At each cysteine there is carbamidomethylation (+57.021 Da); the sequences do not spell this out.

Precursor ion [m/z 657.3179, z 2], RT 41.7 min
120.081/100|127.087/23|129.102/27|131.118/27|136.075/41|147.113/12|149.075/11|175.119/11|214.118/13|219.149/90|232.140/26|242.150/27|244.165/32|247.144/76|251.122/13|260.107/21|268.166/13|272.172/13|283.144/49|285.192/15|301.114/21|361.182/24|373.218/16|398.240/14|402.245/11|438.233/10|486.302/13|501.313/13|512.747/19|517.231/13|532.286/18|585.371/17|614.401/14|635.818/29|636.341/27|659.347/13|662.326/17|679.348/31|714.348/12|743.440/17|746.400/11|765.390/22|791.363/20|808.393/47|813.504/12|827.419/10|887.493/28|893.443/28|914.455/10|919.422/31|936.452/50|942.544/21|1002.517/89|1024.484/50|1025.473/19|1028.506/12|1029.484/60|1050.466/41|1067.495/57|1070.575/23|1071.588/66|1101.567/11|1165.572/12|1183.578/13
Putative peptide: VFMQEFK[Carbamyl]EGR
Assignment confidence: 90%
Other possibilities: -
Modifications: carbamylation on K7
Calculated monoisotopic mass: 1312.6234 Da
Matched intensity: 37%
Backbone bonds with an ion: 8 of 9
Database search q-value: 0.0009
From protein: Actin-related protein 2/3 complex subunit 2 (ARPC2, O15144)
Protein positions: 180-189
Species: Homo sapiens
Measured neutral mass: 1312.621 Da
Order taken from the database: V1-F2
Interpreted peaks: {"imm F": 120.081, "a2": 219.149, "b2": 247.144, "y8": 1067.495, "y7": 936.452, "y6": 808.393, "y8-NH3": 1050.466, "y7-NH3": 919.422, "y5": 679.348, "y2": 232.140, "y3": 361.182, "y6-NH3": 791.363, "y4": 532.286, "y5-NH3": 662.326, "y1": 175.119}

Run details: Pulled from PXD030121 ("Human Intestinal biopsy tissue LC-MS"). The biological source of the sample is Homo sapiens. Sample details: material: colon biopsy tissue; clinical group: severe ulcerative colitis; treatment: none (no infliximab history). For digestion, trypsin was used. Fragmentation: HCD; instrument: Orbitrap Exploris 480.